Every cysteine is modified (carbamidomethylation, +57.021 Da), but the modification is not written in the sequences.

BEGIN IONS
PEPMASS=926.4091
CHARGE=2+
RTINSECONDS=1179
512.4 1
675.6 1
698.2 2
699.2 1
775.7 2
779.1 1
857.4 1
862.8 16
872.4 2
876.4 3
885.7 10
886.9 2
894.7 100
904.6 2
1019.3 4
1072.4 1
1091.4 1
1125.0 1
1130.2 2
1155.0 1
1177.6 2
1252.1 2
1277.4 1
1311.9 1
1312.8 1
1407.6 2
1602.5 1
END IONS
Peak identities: 1019.3: b9+, 698.2: b6+
Candidate: NQALRDSSM(+15.99)SAYMM(+15.99)SK
Confidence in the match: 45%
Not ruled out: NQALRDSSM(+15.99)SAYM(+15.99)MSK (confidence 40%)
The peaks do not settle the modification site.
Source protein: Heat shock protein 83 (Tb10.26.1080, Q389P1)
Residues: 591-606
Taxon: Trypanosoma brucei
Observed mass: 1850.804 Da

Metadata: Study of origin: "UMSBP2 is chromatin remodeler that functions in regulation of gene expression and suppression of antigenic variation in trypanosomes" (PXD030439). This one is from Trypanosoma brucei. The study examines whether the Trypanosoma brucei zinc-finger protein UMSBP2 acts as a chromatin remodeler. Proteins binding UMSBP2 were captured from cell lysate on an affinity column carrying UMSBP2, eluted with high salt, separated by SDS-PAGE, and gel bands were identified by LC-MS/MS. Recorded for this sample: material: cell lysate; treatment: affinity pull-down with TbUMSBP2 bait; extract: high-salt eluate, SDS-PAGE gel band, tryptic digest. Protease for the digest: trypsin. The mass spectrometer used was LTQ Orbitrap, with CID as the fragmentation method. The fragment scans are low resolution (about ±0.5 m/z).